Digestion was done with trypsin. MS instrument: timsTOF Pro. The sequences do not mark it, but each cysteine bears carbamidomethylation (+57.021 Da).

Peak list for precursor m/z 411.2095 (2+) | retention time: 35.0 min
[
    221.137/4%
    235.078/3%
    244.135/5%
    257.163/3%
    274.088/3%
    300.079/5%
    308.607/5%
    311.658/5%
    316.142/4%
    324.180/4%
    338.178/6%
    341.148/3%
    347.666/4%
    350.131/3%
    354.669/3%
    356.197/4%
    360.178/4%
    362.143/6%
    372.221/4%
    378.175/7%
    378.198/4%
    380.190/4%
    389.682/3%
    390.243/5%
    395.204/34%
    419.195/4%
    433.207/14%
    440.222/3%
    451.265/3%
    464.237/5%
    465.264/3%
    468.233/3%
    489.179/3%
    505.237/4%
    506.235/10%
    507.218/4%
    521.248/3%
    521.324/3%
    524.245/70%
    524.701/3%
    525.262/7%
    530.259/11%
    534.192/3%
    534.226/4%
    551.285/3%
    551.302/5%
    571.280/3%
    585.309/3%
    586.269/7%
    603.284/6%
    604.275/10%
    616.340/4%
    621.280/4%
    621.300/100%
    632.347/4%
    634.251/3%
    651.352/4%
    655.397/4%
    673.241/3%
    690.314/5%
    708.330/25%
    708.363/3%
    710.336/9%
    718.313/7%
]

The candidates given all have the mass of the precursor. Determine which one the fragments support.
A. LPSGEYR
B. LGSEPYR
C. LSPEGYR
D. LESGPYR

Candidate C: LSPEGYR. Per candidate, the matched b and y ions number 4 for A, 3 for B, 6 for C and 3 for D.

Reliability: confident, 99%
Peak labels: y2 = 338.178, y3 = 395.204, y4 = 524.245, y5 = 621.300, y6 = 708.330, y6++ = 354.669, y3-NH3 = 378.175, y4-H2O = 506.235, y4-NH3 = 507.218, y5-H2O = 603.284, y5-NH3 = 604.275, y6-H2O = 690.314